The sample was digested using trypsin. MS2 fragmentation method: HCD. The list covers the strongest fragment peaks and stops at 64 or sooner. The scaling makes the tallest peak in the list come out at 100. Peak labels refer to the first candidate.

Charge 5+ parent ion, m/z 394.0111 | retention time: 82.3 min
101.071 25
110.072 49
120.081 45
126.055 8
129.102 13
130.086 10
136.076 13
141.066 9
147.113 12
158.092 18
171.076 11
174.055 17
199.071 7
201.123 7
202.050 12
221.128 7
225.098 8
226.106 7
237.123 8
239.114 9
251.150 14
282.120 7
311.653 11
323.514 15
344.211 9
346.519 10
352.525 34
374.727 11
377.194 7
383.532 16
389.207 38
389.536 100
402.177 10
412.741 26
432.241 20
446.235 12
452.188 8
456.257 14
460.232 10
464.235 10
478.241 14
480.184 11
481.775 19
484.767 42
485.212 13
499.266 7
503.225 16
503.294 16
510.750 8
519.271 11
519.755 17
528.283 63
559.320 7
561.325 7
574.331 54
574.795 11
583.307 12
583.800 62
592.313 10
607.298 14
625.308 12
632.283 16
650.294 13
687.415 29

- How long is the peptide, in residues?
  18 residues long.

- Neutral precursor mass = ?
  Taking the proton mass 1.00728 off the m/z and then multiplying by 5 gives 1965.019 Da.

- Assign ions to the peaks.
  y1: 147.11
y4: 503.29
y5: 574.33
y6: 687.42
y6^2+: 344.21
y7^2+: 412.74
y8^2+: 456.26
y9^2+: 484.77
y9^3+: 323.51
y10^2+: 528.28
y10^3+: 352.53
y11^2+: 592.31
y1-18: 129.10
y1-17: 130.09
y11-18^2+: 583.31
y11-17^2+: 583.80
b5-18: 519.27
b10-17^2+: 519.76
a2: 158.09
int. SH: 225.10
int. HT: 239.11
int. IH: 251.15
int. GSH: 282.12
int. IHTF: 499.27
Q immonium: 101.07
H immonium: 110.07
F immonium: 120.08

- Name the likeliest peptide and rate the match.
    NAIHTFVQSGSHLAAREK, probability 99%

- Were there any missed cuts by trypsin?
  1 altogether: after R16.

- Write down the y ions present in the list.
  y1, y4, y5, y6, y7, y8, y9, y10 and y11.